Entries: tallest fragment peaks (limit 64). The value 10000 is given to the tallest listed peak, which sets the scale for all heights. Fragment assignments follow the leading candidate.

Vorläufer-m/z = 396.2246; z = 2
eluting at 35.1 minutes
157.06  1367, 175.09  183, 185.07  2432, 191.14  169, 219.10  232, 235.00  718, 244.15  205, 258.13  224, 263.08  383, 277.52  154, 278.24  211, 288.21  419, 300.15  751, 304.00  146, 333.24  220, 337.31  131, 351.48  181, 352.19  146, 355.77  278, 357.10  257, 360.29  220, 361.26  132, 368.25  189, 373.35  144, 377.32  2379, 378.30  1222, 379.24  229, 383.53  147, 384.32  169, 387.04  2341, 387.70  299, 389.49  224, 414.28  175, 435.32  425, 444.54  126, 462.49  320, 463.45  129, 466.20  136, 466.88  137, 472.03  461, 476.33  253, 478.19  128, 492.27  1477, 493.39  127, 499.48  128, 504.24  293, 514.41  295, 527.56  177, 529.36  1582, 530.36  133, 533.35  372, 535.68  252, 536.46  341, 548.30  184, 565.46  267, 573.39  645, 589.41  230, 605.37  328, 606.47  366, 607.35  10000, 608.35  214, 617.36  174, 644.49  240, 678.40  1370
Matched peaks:
| m/z | ion |
|---|---|
| 157.06 | a2 or y1-H2O |
| 185.07 | b2 |
| 288.21 | y2 |
| 300.15 | b3 |
| 357.10 | b4 |
| 387.04 | prec-H2O++ |
| 435.32 | y3 |
| 492.27 | y4 |
| 493.39 | y4 isotope |
| 504.24 | b5 |
| 607.35 | y5 |
| 608.35 | y5 isotope |
| 678.40 | y6 |
Putative peptide: LADGFIR [very high]
PTMs: none
Mass error: +1.1 ppm
Intensity explained: 57%
Order not shown by the fragments: I6-R7

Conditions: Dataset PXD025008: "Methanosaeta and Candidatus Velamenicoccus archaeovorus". The sample: run type: fraction series; organism: Methanosaeta and Candidatus Velamenicoccus archaeovorus (enrichment culture); material: cells; medium: methanogenic medium with limonene as carbon source; fraction: gel slice 10. Proteolysis: trypsin. Instrument: LTQ Orbitrap Velos; fragmentation: CID. Fragments were measured at unit resolution, so match them within 0.5 m/z.